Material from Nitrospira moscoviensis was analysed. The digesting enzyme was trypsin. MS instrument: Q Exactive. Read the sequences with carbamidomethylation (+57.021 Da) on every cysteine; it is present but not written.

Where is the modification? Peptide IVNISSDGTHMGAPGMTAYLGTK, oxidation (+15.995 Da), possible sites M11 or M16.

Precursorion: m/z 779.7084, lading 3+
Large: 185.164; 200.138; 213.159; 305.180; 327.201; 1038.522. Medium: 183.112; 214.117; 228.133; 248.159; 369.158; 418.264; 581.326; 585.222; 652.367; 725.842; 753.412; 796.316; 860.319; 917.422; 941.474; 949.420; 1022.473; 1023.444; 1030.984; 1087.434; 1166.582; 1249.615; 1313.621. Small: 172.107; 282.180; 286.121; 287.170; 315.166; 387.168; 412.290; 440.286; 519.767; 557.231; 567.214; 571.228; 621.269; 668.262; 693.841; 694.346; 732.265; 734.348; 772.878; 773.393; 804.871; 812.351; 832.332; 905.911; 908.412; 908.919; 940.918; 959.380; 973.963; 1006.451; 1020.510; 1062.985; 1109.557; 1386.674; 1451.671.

Putting the modification on M11 matches y9 at 941.474, y10 at 1038.522 and y12 at 1166.582; putting it on M16 does not. M11 is the site: IVNISSDGTHM[Oxidation]GAPGMTAYLGTK.

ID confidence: confident
What each peak is: 185.164 [a2]; 327.201 [b3]; 1038.522 [y10]; 213.159 [b2]; 200.138 [internal-NI-CO]; 305.180 [y3]; 418.264 [y4]; 1166.582 [y12]; 214.117 [internal-VN]; 581.326 [y5]; 228.133 [internal-NI]; 917.422 [y19-CH4SO(2+)]; 248.159 [y2]; 949.420 [y19(2+)]; 1249.615 [y13-CH4SO]; 1030.984 [y21-CH4SO(2+)]; 753.412 [y7]; 652.367 [y6]; 941.474 [y9]; 725.842 [y14(2+)]; 1313.621 [y13]; 804.871 [y16(2+)]; 694.346 [y14-CH4SO(2+) 13C]; 412.290 [a4]; 693.841 [y14-CH4SO(2+)]; 621.269 [internal-PGMTAY]; 1062.985 [y21(2+)]; 772.878 [y16-CH4SO(2+)]; 519.767 [y10(2+)]; 1109.557 [y11]; 1020.510 [y10-H2O]; 1386.674 [y14-CH4SO]; 387.168 [internal-PGMT]; 440.286 [b4]; 905.911 [y18(2+)]; 315.166 [internal-NIS]; 940.918 [y19-NH3(2+)]; 286.121 [internal-PGM]; 287.170 [y3-H2O]